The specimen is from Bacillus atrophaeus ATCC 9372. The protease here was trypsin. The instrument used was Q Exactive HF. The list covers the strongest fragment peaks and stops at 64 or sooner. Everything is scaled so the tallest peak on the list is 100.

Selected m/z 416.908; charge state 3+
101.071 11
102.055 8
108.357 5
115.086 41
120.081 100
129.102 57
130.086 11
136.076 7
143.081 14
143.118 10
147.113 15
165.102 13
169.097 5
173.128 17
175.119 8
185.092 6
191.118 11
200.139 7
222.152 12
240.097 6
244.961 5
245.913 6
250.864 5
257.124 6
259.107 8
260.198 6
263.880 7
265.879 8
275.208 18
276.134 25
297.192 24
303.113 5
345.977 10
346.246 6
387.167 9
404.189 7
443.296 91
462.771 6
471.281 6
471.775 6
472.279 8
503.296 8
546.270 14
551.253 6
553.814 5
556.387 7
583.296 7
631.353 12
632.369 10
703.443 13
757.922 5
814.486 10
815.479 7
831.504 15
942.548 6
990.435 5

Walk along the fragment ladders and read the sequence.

The uncharged mass of the precursor at m/z 416.908 (3+) is 1247.702 Da.

The y series goes from the C-terminus, and its starting value is water plus a proton (19.018):
y1 147.113: +128.095 = K
y2 275.208: +128.095 = K
y3 346.246: +71.038 = A
y4 443.296: +97.050 = P
y5 556.387: +113.091 = L/I
y6 703.443: +147.056 = F
y7 831.504: +128.061 = Q
Between the last y ion and the whole peptide (MH+): 417.21 = a gap of unknown composition

b-ion series, N-terminus onward, starting at 1.007 (a proton):
b2 143.081: +142.074 = perhaps A + A
b ion 546.270: +403.189 = a gap of unknown composition

Between the cleavages of b 143.081 and y 831.504, by the precursor mass: 275.13 = tentatively F + Q, or K + M(+15.99), order unknown

From these steps alone: {142.074}{275.13}QFLPAKK. I and L are not distinguished.

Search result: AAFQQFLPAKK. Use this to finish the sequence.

AA weighs 142.074, for the gap of 142.074.
FQ weighs 275.127, for the gap of 275.13.
Peptide mass: 1247.703 Da (calculated).

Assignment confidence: 99%
Interpreted peaks: 147.113: y1, 275.208: y2, 346.246: y3, 443.296: y4, 222.152: y4^2+, 556.387: y5, 703.443: y6, 831.504: y7, 553.814: y9^2+, 143.081: b2, 546.270: b5, 129.102: y1-H2O, 130.086: y1-NH3, 814.486: y7-NH3, 942.548: y8-NH3, 471.775: y8-NH3^2+, 115.086: a2, 169.097: int(PA), 200.139: int(AK), 257.124: int(QQ), 276.134: int(FQ), 297.192: int(PAK), 404.189: int(FQQ), 101.071: immonium Q, 120.081: immonium F